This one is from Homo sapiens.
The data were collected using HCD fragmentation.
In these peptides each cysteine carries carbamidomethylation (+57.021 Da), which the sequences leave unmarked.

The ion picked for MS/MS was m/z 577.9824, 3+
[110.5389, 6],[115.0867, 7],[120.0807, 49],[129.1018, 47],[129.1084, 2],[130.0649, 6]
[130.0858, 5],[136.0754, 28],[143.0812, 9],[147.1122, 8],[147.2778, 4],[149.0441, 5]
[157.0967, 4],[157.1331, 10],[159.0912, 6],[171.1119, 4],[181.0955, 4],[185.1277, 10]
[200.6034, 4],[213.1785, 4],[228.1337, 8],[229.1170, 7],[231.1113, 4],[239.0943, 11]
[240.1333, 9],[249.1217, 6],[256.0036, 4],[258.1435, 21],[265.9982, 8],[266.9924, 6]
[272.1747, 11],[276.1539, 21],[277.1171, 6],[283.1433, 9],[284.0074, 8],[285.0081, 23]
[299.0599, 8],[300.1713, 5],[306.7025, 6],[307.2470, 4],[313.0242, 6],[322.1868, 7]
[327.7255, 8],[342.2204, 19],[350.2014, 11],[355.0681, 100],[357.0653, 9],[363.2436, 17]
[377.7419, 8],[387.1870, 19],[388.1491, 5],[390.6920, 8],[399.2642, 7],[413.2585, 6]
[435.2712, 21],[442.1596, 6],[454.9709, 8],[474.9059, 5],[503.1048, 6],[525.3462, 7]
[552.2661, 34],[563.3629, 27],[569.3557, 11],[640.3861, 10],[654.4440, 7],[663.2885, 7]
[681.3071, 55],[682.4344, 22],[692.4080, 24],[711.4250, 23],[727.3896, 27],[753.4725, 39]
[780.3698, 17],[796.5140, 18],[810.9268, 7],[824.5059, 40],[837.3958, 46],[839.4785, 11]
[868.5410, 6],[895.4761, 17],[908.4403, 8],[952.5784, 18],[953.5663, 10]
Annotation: 147.1122 [y1 +K] | 276.1539 [y2 +E] | 552.2661 [y4 +FE] | 681.3071 [y5 +E] | 780.3698 [y6 +V] | 390.6920 [y6(2+)] | 837.3958 [y7 +G] | 908.4403 [y8 +A] | 569.3557 [b4] | 682.4344 [b5 +L] | 753.4725 [b6 +A] | 824.5059 [b7 +A] | 952.5784 [b9 +AG] | 129.1018 [y1-H2O] | 130.0858 [y1-NH3] | 258.1435 [y2-H2O] | 387.1870 [y3-H2O] | 663.2885 [y5-H2O] | 654.4440 [a5] | 796.5140 [a7] | 228.1337 [internal AGV] | 120.0807 [F immonium] | 159.0912 [W immonium]
Leading candidate: IRWLLAAAGVEFEEK [0.99]
Formula: C81H126N20O22; Calculated monoisotopic mass: 1730.9356 Da; Precursor mass error: -5.9 ppm; Intensity explained: 44%; Bonds covered: 10 of 14; Measured neutral mass: 1730.925 Da; Residues the ladder does not order: I1-L4, F12-E13